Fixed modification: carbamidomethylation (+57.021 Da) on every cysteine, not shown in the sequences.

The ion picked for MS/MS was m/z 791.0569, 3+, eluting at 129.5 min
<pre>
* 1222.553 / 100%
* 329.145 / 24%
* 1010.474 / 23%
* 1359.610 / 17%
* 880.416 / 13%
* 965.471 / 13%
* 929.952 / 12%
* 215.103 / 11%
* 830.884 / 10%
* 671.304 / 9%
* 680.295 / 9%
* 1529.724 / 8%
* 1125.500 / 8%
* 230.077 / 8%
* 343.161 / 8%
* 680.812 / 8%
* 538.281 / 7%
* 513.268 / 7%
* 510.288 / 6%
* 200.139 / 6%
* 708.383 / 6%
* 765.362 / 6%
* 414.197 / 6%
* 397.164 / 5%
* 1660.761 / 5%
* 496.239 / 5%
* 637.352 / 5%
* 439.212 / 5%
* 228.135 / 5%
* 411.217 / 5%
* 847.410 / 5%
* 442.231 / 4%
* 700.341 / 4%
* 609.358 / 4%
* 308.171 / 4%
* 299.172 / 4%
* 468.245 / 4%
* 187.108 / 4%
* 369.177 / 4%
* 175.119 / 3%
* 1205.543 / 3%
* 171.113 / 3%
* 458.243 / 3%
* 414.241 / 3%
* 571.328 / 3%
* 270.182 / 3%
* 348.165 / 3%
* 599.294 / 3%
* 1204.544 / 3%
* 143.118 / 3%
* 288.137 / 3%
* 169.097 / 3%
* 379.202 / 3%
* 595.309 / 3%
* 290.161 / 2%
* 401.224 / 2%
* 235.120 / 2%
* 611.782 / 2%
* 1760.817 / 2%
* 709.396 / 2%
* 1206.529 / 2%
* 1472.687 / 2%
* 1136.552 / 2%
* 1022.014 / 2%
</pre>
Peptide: VDNLAVVMGLHPDYFTSFW[Trp->Kynurenin]R, fairly high, 90%
Monoisotopic mass: 2370.1467 Da | Explained intensity: 81% | Bonds covered: 17 of 19 | Source protein: Sestrin-2 (SESN2, P58004) | Protein positions: 76-95
Labelled peaks:
int. AV-28	143.118
int. AV	171.113
y1	175.119
a2	187.108
int. NL-28	200.139
b2	215.103
int. NL	228.135
int. DN	230.077
int. HP	235.120
int. AVV	270.182
int. VMG	288.137
int. NLA	299.172
int. GLH	308.171
b3	329.145
int. DNL	343.161
y2-17	348.165
int. AVVM	401.224
int. DNLA	414.197
int. MGLH	439.212
b4	442.231
b5-17	496.239
b5	513.268
b6-17	595.309
y4	599.294
y9^2+	611.782
y10-18^2+	671.304
y5	700.341
y12^2+	765.362
y13^2+	830.884
y6	847.410
y14^2+	880.416
y15^2+	929.952
y16^2+	965.471
y7	1010.474
y17^2+	1022.014
y8	1125.500
y19^2+	1136.552
y9-18	1204.544
y9-18 isotope	1205.543
y9	1222.553
y10	1359.610
y11	1472.687
y12	1529.724
y13	1660.761

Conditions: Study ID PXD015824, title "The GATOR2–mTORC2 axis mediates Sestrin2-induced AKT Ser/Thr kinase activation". Source species: Homo sapiens. The sample: strain: HepG2; material: cell lysate; extract: anti-Flag pull-down; time: 24 h after adenovirus. Protein cleavage by trypsin. The measurements used Orbitrap Fusion as the mass spectrometer and HCD for fragmentation.